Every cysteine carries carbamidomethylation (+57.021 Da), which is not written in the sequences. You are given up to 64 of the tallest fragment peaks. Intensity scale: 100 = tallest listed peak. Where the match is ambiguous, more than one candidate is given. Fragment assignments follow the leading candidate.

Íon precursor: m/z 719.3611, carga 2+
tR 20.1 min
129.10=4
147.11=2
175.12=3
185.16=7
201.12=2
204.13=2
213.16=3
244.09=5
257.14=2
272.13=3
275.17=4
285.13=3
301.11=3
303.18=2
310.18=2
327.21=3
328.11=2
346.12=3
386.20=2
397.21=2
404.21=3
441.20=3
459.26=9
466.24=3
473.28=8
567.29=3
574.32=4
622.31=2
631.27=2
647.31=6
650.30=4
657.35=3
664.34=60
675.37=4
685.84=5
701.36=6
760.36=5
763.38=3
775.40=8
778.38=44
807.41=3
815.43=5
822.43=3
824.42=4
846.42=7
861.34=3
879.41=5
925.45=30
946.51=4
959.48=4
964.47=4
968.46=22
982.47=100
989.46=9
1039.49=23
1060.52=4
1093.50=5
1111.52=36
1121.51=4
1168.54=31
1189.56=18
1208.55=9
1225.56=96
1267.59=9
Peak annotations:
175.12,y1
303.18,y3
466.24,y4
567.29,y5
664.34,y6
778.38,y7
925.45,y8
982.47,y9
1111.52,y10
1225.56,y11
213.16,b2
327.21,b3
647.31,y6-NH3
964.47,y9-H2O
1093.50,y10-H2O
310.18,b3-NH3
185.16,a2
244.09,NE internal
301.11,NEG internal
Peptide call: LVNEGFNPTYGAR 99%
Modifications: none
Monoisotopic mass: 1436.7048 Da
Explained intensity: 61%
Measured neutral mass: 1436.708 Da

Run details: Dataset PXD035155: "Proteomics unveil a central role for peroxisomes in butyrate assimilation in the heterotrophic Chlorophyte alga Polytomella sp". The material is from Polytomella sp. SAG 198.80. Conditions of this sample: strain: SAG 198.80; material: cells; medium: HBP medium with butyrate (1 gC/L); time: exponential growth phase. For digestion, trypsin was used. The mass spectrometer used for acquisition was Q Exactive HF.